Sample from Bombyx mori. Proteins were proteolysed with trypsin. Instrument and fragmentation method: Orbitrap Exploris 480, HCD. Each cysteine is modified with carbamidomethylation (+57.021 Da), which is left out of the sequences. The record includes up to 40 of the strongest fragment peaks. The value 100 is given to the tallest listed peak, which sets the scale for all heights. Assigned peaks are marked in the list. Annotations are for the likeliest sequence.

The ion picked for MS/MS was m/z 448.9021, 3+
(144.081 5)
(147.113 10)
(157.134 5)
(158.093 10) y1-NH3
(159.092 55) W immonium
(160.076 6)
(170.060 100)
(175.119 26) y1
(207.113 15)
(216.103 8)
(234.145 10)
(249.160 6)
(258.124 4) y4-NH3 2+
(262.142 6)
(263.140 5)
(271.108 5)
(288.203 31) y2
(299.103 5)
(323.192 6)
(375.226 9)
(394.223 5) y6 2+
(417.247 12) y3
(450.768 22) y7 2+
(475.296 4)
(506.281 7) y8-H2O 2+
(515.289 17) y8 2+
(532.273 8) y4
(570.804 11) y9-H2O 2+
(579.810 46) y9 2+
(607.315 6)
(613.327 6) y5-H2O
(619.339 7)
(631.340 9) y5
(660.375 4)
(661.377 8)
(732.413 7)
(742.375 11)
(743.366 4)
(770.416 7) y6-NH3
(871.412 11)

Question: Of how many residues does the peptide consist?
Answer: Residues: 10.

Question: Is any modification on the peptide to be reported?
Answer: No, none to report.

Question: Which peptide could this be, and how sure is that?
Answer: WEEIRVDELR
Posterior probability: 99%

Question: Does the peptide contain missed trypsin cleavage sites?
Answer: 1 altogether: after R5.

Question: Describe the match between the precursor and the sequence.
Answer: Calculated m/z 448.9017 implies an error of +0.8 ppm.

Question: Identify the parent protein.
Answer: PX domain-containing protein (A0A8R2C8T5), residues 427 to 436.